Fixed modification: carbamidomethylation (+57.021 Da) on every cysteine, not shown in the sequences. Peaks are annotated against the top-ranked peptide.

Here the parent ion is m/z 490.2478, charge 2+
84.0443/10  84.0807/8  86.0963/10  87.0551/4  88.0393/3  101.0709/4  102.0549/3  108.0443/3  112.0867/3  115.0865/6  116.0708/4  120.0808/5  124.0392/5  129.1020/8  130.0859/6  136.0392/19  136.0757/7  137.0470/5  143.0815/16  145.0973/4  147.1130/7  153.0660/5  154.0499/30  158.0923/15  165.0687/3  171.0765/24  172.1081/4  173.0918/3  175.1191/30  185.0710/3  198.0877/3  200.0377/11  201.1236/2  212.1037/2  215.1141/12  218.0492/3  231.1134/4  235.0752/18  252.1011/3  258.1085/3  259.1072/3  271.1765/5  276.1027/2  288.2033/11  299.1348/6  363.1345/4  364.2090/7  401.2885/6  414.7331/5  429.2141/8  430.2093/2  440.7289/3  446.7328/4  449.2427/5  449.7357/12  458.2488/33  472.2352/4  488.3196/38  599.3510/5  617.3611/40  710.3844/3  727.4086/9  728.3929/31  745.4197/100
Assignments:
y_1: 175.1191
y_2: 288.2033
y_3: 401.2885
y_4: 488.3196
y_5: 617.3611
y_6: 745.4197
y_7^2: 446.7328
b_2: 235.0752
b_3: 363.1345
y_1-NH3: 158.0923
y_2-NH3: 271.1765
y_5-H2O: 599.3510
y_6-H2O: 727.4086
y_6-NH3: 728.3929
y_6-H2O^2: 364.2090
y_7-CH4SO^2: 414.7331
b_2-CH4SO: 171.0765
b_3-CH4SO: 299.1348
parent-CH4SO^2: 458.2488
int. SL: 201.1236
int. QE: 258.1085
int. M(ox)Q: 276.1027
immonium E-H2O: 84.0443
immonium L/I: 86.0963
immonium Q: 101.0709
immonium E: 102.0549
immonium R-NH3: 112.0867
Peptide call: SM(ox)QESLLR (confident, 99%)
Formula: C39H70N12O15S | Theoretical neutral mass: 978.4804 Da | Mass error: +0.6 ppm | Explained intensity: 65% | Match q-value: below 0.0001 | Neutral mass: 978.481 Da | Residues whose order the peaks leave open: none

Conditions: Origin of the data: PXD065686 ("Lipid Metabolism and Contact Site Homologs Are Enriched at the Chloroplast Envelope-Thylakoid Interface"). Sample species: Lathyrus oleraceus. The protease used was trypsin. Spectrometer: Orbitrap Eclipse.